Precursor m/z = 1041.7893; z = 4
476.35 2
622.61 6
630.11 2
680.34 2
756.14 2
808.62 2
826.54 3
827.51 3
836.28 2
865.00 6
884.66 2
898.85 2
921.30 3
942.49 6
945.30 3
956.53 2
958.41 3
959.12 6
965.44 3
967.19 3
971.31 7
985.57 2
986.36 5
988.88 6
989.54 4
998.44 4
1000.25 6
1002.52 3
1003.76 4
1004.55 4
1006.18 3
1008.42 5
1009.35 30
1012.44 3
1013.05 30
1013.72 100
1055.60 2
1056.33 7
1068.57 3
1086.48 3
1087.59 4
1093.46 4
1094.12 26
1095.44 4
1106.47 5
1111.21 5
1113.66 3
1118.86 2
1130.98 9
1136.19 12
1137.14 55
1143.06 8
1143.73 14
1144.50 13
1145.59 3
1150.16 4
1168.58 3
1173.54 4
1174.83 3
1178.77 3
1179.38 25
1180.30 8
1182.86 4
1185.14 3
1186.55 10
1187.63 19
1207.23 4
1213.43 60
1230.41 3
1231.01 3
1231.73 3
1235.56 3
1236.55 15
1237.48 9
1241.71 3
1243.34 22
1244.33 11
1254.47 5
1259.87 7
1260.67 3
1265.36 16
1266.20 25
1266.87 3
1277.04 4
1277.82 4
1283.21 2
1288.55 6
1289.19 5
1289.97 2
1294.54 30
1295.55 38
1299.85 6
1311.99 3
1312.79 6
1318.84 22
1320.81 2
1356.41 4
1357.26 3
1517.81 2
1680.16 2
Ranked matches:
  DPASSATKQNIPSRLIISPQFALGSVLEYENQRRAFC(cam) (confidence 99%)
Elemental formula: C182H291N53O57S
Calculated mass: 4163.1222 Da
Precursor mass error: +1.4 ppm
Explained intensity: 15%
Backbone bonds with an ion: 8 of 36
Order taken from the database: D1-A3, A6-T7, K8-I11, P12-L15, P19-C37
Peaks accounted for:
  1113.66 b11
  1143.06 y19^2+
  1179.38 y30^3+
  1186.55 y20^2+
  1236.55 y32^3+
  1243.34 y21^2+ or y9
  1265.36 y33^3+
  1294.54 y34^3+
  1299.85 y22^2+

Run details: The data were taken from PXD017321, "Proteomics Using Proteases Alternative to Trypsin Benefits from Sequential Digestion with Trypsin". This one is from Schizosaccharomyces pombe OY26. The sample: strain: oy26; material: whole cell lysate; extract: in-gel digest with AspN. Proteins were subjected to digestion with Asp-N. The instrument in this experiment was LTQ Orbitrap Elite; ions were fragmented by CID. Fragments were measured at unit resolution, so match them within 0.5 m/z.